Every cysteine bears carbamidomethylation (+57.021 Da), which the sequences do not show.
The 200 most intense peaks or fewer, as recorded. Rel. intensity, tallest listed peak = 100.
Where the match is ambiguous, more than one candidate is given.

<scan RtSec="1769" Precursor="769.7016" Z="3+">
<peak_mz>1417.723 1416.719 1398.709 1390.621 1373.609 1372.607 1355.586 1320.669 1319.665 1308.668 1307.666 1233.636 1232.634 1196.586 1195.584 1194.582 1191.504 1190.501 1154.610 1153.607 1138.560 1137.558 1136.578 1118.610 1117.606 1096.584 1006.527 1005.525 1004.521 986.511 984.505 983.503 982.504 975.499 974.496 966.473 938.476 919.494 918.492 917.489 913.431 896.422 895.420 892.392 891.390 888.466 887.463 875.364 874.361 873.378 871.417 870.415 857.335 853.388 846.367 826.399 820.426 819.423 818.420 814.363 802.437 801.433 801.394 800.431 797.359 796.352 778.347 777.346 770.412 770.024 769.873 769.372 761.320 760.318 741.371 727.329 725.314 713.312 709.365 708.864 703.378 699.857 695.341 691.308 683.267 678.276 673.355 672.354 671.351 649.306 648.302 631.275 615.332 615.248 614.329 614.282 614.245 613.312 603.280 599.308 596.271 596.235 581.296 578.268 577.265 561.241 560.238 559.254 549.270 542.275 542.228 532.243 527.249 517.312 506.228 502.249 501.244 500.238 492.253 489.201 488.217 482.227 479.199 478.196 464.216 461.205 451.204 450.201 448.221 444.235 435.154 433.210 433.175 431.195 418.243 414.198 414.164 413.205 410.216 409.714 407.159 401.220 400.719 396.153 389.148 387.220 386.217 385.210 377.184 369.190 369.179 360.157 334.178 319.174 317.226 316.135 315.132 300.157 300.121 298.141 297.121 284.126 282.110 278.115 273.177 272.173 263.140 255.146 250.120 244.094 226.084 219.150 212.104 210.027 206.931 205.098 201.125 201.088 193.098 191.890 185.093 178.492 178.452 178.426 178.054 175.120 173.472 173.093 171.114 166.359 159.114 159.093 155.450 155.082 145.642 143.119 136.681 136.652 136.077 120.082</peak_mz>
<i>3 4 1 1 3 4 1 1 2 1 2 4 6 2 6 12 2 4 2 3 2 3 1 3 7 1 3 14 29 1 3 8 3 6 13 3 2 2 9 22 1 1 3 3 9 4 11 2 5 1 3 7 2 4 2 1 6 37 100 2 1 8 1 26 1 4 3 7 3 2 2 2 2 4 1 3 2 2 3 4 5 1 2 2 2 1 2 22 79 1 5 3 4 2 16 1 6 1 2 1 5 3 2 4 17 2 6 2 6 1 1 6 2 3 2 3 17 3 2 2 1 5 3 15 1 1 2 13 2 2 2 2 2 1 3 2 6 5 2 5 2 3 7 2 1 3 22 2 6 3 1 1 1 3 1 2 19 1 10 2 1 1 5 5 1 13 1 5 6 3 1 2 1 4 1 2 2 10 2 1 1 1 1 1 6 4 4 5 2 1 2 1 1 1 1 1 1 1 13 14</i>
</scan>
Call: AENYVAENPSDLSVFGLDNPR
Confidence in the match: 99%
Not ruled out: none in contention
Modified residues: none
Molecular formula: C100H151N27O36
Calculated mass: 2306.0815 Da
Precursor error: +0.6 ppm
Explained intensity: 71%
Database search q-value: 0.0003
Measured neutral mass: 2306.083 Da
Assignments: 120.08: immonium F | 136.08: immonium Y | 143.12: int VA-CO | 171.11: int VA | 173.09: a2 | 175.12: y1 | 185.09: int PS | 201.09: b2 | 201.13: int LS | 205.10: int FG | 212.10: int NP | 226.08: int EN-H2O | 244.09: int EN | 250.12: int NY-CO | 255.15: y2-NH3 | 263.14: int YV | 272.17: y2 | 273.18: y2 M+1 | 278.12: int NY | 282.11: int PSD-H2O | 297.12: b3-H2O | 300.12: int PSD | 300.16: int VAE | 315.13: b3 | 316.14: b3 M+1 | 334.18: int YVA | 369.19: y3-NH3 | 377.18: int NYV | 386.22: y3 | 387.22: y3 M+1 | 389.15: int ENY-H2O | 407.16: int ENY | 409.71: y7^2 | 410.22: y7^2 M+1 | 413.21: int PSDL | 414.16: int NPSD | 414.20: int VAEN | 433.21: int FGLD | 448.22: int NYVA | 450.20: a4 | 451.20: a4 M+1 | 478.20: b4 | 479.20: b4 M+1 | 500.24: int PSDLS | 501.24: y4 | 502.25: y4 M+1 | 506.23: int ENYV | 549.27: a5 | 559.25: b5-H2O | 560.24: b5-NH3 | 561.24: b5-NH3 M+1 | 577.27: b5 | 578.27: b5 M+1 | 599.31: int PSDLSV | 614.33: y5 | 615.33: y5 M+1 | 631.28: b6-NH3 | 648.30: b6 | 649.31: b6 M+1 | 671.35: y6 | 672.35: y6 M+1 | 673.36: y6 M+2 | 699.86: y13-H2O^2 | 708.86: y13^2 | 709.37: y13^2 M+1 | 760.32: b7-NH3 | 761.32: b7-NH3 M+1 | 777.35: b7 | 778.35: b7 M+1 | 801.39: y7-NH3 | 818.42: y7 | 819.42: y7 M+1 | 820.43: y7 M+2 | 873.38: b8-H2O | 874.36: b8-NH3 | 875.36: b8-NH3 M+1 | 891.39: b8 | 892.39: b8 M+1 | 917.49: y8 | 918.49: y8 M+1 | 919.49: y8 M+2 | 986.51: y9-H2O | 1004.52: y9 | 1005.53: y9 M+1 | 1006.53: y9 M+2 | 1117.61: y10 | 1118.61: y10 M+1 | 1190.50: b11 | 1191.50: b11 M+1 | 1232.63: y11 | 1233.64: y11 M+1 | 1319.67: y12 | 1320.67: y12 M+1 | 1372.61: b13-H2O | 1373.61: b13-H2O M+1 | 1390.62: b13 | 1398.71: y13-H2O | 1416.72: y13 | 1417.72: y13 M+1

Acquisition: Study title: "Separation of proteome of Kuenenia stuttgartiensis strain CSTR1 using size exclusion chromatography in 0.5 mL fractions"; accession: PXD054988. The analysed material came from Candidatus Kuenenia stuttgartensis. Sample conditions: run type: fraction series; strain: CSTR1; material: cell extract; extract: size exclusion fraction F3 (0.5 mL); fraction: F3. Digestion enzyme: trypsin. Instrument: Orbitrap Fusion (fragmentation by HCD).